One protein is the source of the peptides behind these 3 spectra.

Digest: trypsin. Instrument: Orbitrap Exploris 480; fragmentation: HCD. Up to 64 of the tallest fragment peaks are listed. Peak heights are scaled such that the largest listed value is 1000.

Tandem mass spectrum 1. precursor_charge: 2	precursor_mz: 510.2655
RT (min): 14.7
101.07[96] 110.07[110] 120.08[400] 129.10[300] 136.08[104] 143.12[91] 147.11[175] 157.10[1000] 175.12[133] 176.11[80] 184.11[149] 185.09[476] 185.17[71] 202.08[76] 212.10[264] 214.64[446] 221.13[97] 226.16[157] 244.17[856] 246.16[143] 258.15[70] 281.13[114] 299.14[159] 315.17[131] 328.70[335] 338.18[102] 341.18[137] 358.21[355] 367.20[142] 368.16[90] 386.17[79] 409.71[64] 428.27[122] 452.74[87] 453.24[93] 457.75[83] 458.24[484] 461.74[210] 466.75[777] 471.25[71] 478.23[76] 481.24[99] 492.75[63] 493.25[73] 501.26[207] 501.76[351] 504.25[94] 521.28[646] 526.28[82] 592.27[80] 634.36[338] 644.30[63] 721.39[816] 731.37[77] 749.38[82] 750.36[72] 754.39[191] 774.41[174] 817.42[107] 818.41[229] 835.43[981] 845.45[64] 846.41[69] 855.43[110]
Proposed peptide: SPNSLYNPK [high]
Peaks accounted for: [(157.10, "a2"), (835.43, "y7"), (244.17, "y2"), (721.39, "y6"), (466.75, "y8^2"), (521.28, "y4"), (458.24, "y8-17^2"), (185.09, "b2"), (358.21, "y3"), (634.36, "y5"), (129.10, "y1-18"), (212.10, "int(PN)"), (818.41, "y7-17"), (501.26, "prec-18^2"), (147.11, "y1"), (299.14, "b3"), (226.16, "y2-18"), (184.11, "int(PN-28)"), (341.18, "y3-17"), (315.17, "int(NSL)"), (281.13, "b3-18"), (817.42, "y7-18"), (136.08, "immonium Y"), (481.24, "b5-18"), (504.25, "y4-17"), (368.16, "b4-18"), (457.75, "y8-18^2"), (386.17, "b4"), (478.23, "int(NSLY)"), (202.08, "int(NS)"), (409.71, "y7-17^2"), (644.30, "b6-18")]

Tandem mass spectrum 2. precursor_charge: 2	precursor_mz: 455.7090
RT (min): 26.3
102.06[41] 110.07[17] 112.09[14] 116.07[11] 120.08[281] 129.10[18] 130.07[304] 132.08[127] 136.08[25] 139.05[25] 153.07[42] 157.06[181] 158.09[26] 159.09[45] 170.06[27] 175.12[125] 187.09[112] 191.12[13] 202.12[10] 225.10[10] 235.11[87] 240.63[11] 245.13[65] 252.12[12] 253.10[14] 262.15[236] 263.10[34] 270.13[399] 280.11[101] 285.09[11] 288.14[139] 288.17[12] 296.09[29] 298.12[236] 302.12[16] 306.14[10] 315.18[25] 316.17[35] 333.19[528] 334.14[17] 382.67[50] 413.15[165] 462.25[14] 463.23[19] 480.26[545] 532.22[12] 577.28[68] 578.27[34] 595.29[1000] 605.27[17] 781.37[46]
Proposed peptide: EWDFASR [high]
Peaks accounted for: [(595.29, "y5"), (480.26, "y4"), (333.19, "y3"), (120.08, "immonium F"), (298.12, "b2-18"), (262.15, "y2"), (413.15, "b3-18"), (288.14, "a2"), (175.12, "y1"), (235.11, "int(DF-28)"), (577.28, "y5-18"), (245.13, "y2-17"), (382.67, "y6-17^2"), (781.37, "y6"), (159.09, "immonium W"), (102.06, "a1"), (316.17, "y3-17"), (263.10, "int(DF)"), (158.09, "y1-17"), (315.18, "y3-18"), (463.23, "y4-17"), (334.14, "int(DFA)"), (302.12, "int(WD)"), (112.09, "immonium R-17"), (462.25, "y4-18"), (240.63, "y4^2"), (306.14, "int(FAS)")]

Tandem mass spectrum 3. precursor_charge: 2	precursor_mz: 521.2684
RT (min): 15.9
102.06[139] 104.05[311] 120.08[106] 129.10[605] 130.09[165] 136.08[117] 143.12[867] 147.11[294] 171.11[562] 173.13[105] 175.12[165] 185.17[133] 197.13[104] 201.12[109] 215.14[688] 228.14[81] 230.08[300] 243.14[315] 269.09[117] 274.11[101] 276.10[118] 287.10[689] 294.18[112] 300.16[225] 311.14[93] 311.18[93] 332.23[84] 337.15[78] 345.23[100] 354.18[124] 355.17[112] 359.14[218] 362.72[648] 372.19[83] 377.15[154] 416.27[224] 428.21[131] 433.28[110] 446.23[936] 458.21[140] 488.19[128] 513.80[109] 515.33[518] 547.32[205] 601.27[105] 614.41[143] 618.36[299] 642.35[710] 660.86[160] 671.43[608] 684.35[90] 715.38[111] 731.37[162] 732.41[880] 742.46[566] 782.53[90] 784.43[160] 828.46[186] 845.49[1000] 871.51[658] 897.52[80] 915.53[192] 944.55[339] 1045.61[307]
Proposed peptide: DNGIPVPSDK [high]
Peaks accounted for: [(446.23, "y4"), (642.35, "y6"), (287.10, "b3"), (129.10, "y1-18"), (230.08, "b2"), (147.11, "y1"), (130.09, "y1-17"), (428.21, "y4-18"), (269.09, "b3-18")]
Probably mixed in: AVEAGVVAVAR (2+), giving b2 171.11, y1 175.12, b3 300.16, y3 345.23, y4 416.27, y5 515.33, y6 614.41, y8 742.46, y9 871.51

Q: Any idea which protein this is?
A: Argininosuccinate synthase (argG, A0A4P6HL81, Solidesulfovibrio carbinolicus).

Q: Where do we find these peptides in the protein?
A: EWDFASR (148-154), DNGIPVPSDK (163-172), SPNSLYNPK (358-366).

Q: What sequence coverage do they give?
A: 7%, that is 26 of 397 residues.